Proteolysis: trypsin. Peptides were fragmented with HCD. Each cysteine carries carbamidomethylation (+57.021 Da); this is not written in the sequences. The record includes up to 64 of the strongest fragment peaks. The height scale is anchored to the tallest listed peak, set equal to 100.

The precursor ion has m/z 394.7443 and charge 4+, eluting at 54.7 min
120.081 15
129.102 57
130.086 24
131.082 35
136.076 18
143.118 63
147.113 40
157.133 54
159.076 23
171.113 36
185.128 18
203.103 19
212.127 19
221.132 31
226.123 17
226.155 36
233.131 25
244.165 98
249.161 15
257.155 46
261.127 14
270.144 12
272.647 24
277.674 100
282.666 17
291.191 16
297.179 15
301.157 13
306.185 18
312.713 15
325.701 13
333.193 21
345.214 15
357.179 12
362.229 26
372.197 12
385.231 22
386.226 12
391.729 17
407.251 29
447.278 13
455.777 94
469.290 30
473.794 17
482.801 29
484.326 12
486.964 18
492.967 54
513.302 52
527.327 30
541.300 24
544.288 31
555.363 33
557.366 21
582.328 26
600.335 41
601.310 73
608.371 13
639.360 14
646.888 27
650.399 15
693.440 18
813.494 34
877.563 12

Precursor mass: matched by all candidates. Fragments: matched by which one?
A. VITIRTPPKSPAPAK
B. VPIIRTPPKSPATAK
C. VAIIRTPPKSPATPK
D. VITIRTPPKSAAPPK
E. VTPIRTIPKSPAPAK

VAIIRTPPKSPATPK (C). Matched fragment ions of the b and y series: 2 for A, 4 for B, 10 for C, 4 for D and 2 for E.

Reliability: 99%
Marked peaks: 147.11 = y1, 244.17 = y2, 345.21 = y3, 513.30 = y5, 257.16 = y5++, 600.34 = y6, 646.89 = y12++, 469.29 = y13+++, 492.97 = y14+++, 171.11 = b2, 129.10 = y1-H2O, 130.09 = y1-NH3, 226.16 = y2-H2O, 582.33 = y6-H2O, 143.12 = a2, 270.14 = internal PAT, 357.18 = internal SPAT, 484.33 = internal IIRT
Looks chimeric with: TGRGPLGPNWK [z=3] - 159.08 = b2, 333.19 = y2, 372.20 = b4, 544.29 = y4, 601.31 = y5, 639.36 = b7